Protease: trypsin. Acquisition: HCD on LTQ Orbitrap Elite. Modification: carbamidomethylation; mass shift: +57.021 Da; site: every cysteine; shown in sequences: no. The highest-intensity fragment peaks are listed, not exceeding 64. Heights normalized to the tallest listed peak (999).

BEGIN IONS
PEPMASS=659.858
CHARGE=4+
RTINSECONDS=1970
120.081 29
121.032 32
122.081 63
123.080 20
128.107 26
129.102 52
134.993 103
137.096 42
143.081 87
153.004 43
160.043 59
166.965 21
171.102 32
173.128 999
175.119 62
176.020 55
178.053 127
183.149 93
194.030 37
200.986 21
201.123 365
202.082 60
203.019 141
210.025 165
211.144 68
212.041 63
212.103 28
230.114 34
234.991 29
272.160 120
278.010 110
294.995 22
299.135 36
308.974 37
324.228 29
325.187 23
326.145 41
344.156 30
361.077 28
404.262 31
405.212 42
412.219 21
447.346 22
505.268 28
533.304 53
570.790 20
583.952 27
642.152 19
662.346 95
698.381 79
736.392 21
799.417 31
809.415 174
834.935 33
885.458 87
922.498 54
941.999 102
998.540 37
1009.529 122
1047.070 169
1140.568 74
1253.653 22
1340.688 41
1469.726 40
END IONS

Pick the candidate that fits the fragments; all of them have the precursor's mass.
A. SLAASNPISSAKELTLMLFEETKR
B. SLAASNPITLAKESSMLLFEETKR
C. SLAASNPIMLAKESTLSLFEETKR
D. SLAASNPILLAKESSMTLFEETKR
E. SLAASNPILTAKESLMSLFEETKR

Option E: SLAASNPILTAKESLMSLFEETKR.

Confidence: secure
Assignments: 175.119 (y_1), 404.262 (y_3), 533.304 (y_4), 662.346 (y_5), 809.415 (y_6), 405.212 (y_6^2), 922.498 (y_7), 1009.529 (y_8), 505.268 (y_8^2), 1140.568 (y_9), 570.790 (y_9^2), 1253.653 (y_10), 1340.688 (y_11), 1469.726 (y_12), 799.417 (y_13^2), 834.935 (y_14^2), 885.458 (y_15^2), 941.999 (y_16^2), 998.540 (y_17^2), 1047.070 (y_18^2), 698.381 (y_18^3), 736.392 (y_19^3), 201.123 (b_2), 272.160 (b_3), 325.187 (b_4-18), 412.219 (b_5-18), 173.128 (a_2), 143.081 (int AA), 183.149 (int PI-28), 202.082 (int SN), 211.144 (int PI), 212.103 (int NP), 230.114 (int AAS), 299.135 (int SNP), 324.228 (int PIL), 344.156 (int AASN), 120.081 (immonium F)